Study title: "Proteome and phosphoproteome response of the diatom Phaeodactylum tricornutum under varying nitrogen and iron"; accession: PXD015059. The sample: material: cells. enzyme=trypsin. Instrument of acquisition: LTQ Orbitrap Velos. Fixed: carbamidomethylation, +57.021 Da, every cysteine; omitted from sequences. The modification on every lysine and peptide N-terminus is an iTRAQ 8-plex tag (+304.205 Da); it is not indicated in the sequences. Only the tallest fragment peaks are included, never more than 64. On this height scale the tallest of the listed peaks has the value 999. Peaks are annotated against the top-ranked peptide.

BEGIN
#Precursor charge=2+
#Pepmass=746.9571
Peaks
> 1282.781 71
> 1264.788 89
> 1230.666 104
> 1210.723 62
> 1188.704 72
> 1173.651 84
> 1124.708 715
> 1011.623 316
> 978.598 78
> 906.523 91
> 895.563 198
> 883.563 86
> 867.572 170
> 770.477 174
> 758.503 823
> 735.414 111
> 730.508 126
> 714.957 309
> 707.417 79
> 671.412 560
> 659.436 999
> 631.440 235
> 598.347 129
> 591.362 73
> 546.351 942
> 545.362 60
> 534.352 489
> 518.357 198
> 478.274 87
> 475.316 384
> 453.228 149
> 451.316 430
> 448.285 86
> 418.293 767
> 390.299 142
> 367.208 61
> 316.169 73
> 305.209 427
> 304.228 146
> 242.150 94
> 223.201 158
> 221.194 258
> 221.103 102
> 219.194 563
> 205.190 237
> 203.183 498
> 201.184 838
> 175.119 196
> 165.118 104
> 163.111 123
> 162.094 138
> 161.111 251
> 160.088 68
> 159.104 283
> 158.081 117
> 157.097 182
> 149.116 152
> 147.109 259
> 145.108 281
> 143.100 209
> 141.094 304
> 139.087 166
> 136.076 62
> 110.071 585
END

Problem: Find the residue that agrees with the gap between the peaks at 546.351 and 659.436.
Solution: It works out to 113.085, which fits leucine or isoleucine (L/I) (residue mass 113.084).

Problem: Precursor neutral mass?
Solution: First m/z − 1.00728, then × 2: 1491.900 Da.

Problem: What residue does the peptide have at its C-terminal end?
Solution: K (lysine).

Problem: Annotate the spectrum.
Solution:
110.07,immonium H
242.15,internal-GAL
305.21,whole tag
390.30,a1
418.29,b1
448.29,b6^2+
451.32,y1
475.32,b2
518.36,a3
534.35,y2-CH4SO
546.35,b3
598.35,y2
631.44,a4
659.44,b4
671.41,y3-CH4SO
714.96,precursor-CH4SO^2+
730.51,a5
735.41,y3
758.50,b5
770.48,y4-CH4SO
867.57,a6
883.56,y5-CH4SO
895.56,b6
978.60,b7-CH4SO
1011.62,y7-CH4SO

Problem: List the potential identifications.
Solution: LGALVHM[Oxidation]K
Conf.: 99%

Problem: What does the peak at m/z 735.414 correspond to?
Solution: m/z 735.414 is identified as y3, representing the last 3 residues (HMK), charge 1+.

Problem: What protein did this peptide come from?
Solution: 60S ribosomal protein L7a (PHATRDRAFT_23079, B7GA10), residues 179 to 186.